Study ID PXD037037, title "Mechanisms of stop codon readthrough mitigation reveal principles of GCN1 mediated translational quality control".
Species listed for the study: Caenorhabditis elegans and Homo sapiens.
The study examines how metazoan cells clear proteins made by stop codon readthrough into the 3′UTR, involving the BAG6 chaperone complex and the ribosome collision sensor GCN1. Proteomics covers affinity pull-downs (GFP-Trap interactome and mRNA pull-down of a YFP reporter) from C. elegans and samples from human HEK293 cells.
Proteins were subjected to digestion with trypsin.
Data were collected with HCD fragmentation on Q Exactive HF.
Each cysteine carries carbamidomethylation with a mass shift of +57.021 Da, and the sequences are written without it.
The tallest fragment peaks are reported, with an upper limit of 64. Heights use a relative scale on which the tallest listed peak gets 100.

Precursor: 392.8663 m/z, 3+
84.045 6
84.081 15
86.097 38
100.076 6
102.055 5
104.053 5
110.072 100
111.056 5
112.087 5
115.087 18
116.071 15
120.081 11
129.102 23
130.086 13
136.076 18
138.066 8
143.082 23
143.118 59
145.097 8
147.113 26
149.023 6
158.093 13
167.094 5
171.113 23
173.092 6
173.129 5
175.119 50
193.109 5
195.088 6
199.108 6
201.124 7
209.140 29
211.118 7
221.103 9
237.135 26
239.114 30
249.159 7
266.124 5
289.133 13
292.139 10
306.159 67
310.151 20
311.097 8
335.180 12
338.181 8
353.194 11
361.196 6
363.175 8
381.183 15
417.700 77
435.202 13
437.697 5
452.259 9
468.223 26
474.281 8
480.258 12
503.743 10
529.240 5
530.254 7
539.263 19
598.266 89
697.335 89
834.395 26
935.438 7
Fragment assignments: 84.045 (imm E-H2O); 102.055 (imm E); 104.053 (imm M); 110.072 (imm H); 112.087 (imm R-NH3); 115.087 (AA-CO internal); 136.076 (imm Y); 143.082 (AA internal); 143.118 (a2); 145.097 (AT-CO internal); 158.093 (y1-NH3); 171.113 (b2); 173.092 (AT internal); 175.119 (y1); 209.140 (HV-CO internal); 211.118 (TH-CO internal); 221.103 (TH-H2O internal); 237.135 (HV internal); 239.114 (TH internal); 289.133 (y2-NH3); 292.139 (ATH-H2O internal); 306.159 (y2); 310.151 (ATH internal); 338.181 (THV internal); 417.700 (y6++); 435.202 (y3); 452.259 (a5); 468.223 (y7++); 480.258 (b5); 503.743 (y8++); 529.240 (HVYE internal); 530.254 (y9-H2O++); 539.263 (y9++); 598.266 (y4); 697.335 (y5); 834.395 (y6); 935.438 (y7)
First choice: VAATHVYEMR
How sure: high
PTMs: none
Mass error: +1.1 ppm
Bonds covered: 9 of 9
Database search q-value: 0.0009
Precursor neutral mass: 1175.577 Da
Peptide ends: one end was not made by the enzyme
Residues whose order the peaks leave open: none